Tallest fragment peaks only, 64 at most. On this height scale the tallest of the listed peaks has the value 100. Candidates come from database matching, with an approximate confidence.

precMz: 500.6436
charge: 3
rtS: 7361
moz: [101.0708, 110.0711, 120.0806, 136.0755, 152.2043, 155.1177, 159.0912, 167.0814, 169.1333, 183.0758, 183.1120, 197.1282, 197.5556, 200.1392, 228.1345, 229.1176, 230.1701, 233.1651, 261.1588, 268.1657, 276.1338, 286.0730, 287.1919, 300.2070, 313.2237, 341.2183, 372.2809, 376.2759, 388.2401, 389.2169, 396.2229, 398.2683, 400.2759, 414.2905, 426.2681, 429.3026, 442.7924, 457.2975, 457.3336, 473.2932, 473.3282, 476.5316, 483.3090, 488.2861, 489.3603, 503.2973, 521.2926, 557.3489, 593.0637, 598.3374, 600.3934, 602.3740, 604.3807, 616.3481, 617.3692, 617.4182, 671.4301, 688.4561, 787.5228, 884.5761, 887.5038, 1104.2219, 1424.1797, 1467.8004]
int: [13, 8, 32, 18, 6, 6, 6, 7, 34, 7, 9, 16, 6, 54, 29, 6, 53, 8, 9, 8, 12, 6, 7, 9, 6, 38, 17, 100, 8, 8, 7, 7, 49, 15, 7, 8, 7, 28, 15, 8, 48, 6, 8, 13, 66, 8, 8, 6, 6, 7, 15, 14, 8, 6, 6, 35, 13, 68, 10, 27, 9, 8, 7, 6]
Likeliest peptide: NLLFQPVAQLK[TMT6plex] - 99%
Modified residues: a TMT 6/10/11-plex tag on K11
Molecular formula: C68[13C]4H119N16[15N]O17
Cleavages seen: 9 of 10
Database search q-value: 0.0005
Protein match: ATP-dependent 6-phosphofructokinase (PFKP, A0ABI7YTJ9)
Species: Felis catus
Precursor neutral mass: 1498.909 Da
Peak labels: 376.2759 y1, 688.4561 y4, 489.3603 y2, 200.1392 a2, 230.1701 intact tag, 341.2183 b3, 617.4182 y3, 169.1333 internal PV-28, 120.0806 Imm-F, 228.1345 b2, 884.5761 y6, 197.1282 internal PV, 600.3934 y3-17, 671.4301 y4-17, 101.0708 Imm-Q, 488.2861 b4, 276.1338 internal FQ, 787.5228 y5, 261.1588 internal LF, 389.2169 internal LFQ, 268.1657 internal PVA, 233.1651 internal LF-28, 442.7924 y6^2+, 396.2229 internal QPVA, 598.3374 b5-18, 313.2237 a3, 616.3481 b5

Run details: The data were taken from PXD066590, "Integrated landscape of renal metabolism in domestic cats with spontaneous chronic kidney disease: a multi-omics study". organism=Felis catus. Protease used: trypsin. The data come from Orbitrap Fusion Lumos.